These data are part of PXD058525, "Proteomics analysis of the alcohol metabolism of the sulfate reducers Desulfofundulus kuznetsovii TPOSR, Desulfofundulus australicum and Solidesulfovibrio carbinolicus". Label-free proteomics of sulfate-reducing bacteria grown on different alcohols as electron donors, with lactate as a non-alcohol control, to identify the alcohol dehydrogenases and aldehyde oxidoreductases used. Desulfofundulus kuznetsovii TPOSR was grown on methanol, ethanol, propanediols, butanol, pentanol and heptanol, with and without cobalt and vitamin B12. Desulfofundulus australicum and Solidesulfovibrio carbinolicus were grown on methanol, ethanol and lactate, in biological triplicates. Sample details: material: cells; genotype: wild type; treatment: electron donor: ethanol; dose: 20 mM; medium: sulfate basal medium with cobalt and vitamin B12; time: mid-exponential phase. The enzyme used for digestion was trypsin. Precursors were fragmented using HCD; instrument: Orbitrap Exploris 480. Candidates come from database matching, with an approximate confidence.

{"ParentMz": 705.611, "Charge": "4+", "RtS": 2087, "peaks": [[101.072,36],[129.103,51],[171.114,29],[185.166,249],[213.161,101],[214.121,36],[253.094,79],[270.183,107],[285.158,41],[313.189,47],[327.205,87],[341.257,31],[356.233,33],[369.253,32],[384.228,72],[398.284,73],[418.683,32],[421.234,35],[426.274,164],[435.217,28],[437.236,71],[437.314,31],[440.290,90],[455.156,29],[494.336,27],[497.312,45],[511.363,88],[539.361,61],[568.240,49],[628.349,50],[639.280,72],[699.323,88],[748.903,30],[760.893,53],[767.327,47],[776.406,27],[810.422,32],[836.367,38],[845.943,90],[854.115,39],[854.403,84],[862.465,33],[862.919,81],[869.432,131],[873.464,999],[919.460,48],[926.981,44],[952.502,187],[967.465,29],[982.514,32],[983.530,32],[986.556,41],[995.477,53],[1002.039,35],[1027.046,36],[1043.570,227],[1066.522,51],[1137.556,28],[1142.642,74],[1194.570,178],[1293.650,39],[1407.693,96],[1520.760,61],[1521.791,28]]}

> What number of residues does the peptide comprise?
Number of residues: 25.

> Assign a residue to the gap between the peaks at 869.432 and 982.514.
The observed gap, 113.082, agrees with the residue mass of leucine or isoleucine (L/I), 113.084.

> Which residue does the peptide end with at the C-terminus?
K = lysine.

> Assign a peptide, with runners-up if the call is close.
DHSDLAQSLENLSKGELIGIYDHHK
Assignment confidence: 0.99
Other possibilities: -

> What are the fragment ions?
- y3 +HHK, 421.234
- y5 +YD, 699.323
- y7 +GI, 869.432
- y7++, 435.217
- y8 +I, 982.514
- y13++, 748.903
- y15++ +NL, 862.465
- y16++ +E, 926.981
- y17++ +L, 983.530
- y18++ +S, 1027.046
- b2 +DH, 253.094
- b4 +SD, 455.156
- b5 +L, 568.240
- b6 +A, 639.280
- b7 +Q, 767.327
- b9 +SL, 967.465
- b16++, 862.919
- b17++ +L, 919.460
- y1-H2O, 129.103
- b8-H2O, 836.367
- b8-H2O++, 418.683
- b14-H2O, 1520.760
- b16-NH3++, 854.403
- int LAQ, 313.189
- Q immonium, 101.072

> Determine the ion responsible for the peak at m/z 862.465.
The annotation at m/z 862.465 is y15++, which stands for the last 15 residues (NLSKGELIGIYDHHK), charge 2+.

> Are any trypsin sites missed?
No cut occurred after K14, so the count is 1.

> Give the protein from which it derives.
inorganic diphosphatase (C3Y92_11915, A0A4P6HRG7, Solidesulfovibrio carbinolicus), residues 73 to 97.